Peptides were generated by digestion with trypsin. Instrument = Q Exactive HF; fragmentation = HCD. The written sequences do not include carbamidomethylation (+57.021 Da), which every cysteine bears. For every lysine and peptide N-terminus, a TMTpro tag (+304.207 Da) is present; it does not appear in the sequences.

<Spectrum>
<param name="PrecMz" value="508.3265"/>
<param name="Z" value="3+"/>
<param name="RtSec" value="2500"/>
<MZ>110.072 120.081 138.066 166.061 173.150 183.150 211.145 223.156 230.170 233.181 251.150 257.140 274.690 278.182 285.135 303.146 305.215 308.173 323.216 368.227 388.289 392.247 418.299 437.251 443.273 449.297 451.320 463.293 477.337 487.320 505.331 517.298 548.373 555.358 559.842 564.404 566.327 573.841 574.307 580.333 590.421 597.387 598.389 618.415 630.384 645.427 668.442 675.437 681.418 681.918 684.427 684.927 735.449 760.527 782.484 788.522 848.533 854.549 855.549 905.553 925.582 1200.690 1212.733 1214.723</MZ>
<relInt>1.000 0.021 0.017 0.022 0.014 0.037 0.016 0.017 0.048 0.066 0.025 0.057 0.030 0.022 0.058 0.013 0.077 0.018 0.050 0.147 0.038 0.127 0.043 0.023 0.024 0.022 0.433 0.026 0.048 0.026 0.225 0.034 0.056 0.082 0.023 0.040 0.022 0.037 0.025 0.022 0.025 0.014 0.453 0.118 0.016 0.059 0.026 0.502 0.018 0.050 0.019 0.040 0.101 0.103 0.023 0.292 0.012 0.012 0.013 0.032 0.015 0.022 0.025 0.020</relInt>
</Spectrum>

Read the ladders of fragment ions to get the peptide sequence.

In neutral form, the 3+ precursor at m/z 508.3265 has a mass of 1521.958 Da.

y series | from C-terminus | start H2O + H+ (19.018):
y1 451.320: +432.302 = K(+304.21)
y2 598.389: +147.069 = F
y3 735.449: +137.060 = H
y4 848.533: +113.084 = L/I
y5 905.553: +57.020 = G
Last y -> MH+ (whole peptide): 617.41 = residues left unassigned

Starting from a proton (1.007), the b series reads from the N-terminus:
b1 392.247: +391.240 = S with the terminal +304.21
b2 505.331: +113.084 = L/I
b3 618.415: +113.084 = L/I
b4 675.437: +57.022 = G
b5 788.522: +113.085 = L/I
b6 925.582: +137.060 = H
Last b ion to whole peptide (MH+, less water): 579.37 = tentatively F + K(+304.21), order unknown

The peptide that matches is SLIGLHFK, with a calculated mass of 1521.953 Da. The masses do not tell L from I, so that choice is not read from the ladders.

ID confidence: high, 99%
Labelled peaks:
ion	m/z
immonium H	110.072
immonium F	120.081
internal LH-CO	223.156
internal LH	251.150
internal HF-CO	257.140
internal HF	285.135
intact tag	305.215
internal GLH	308.173
y3(2+)	368.227
b1	392.247
y1	451.320
b6(2+)	463.293
a2	477.337
b2-H2O	487.320
b2	505.331
a3	590.421
y2	598.389
b3	618.415
b4	675.437
y3	735.449
a5	760.527
b5	788.522
y4	848.533
y5	905.553
b6	925.582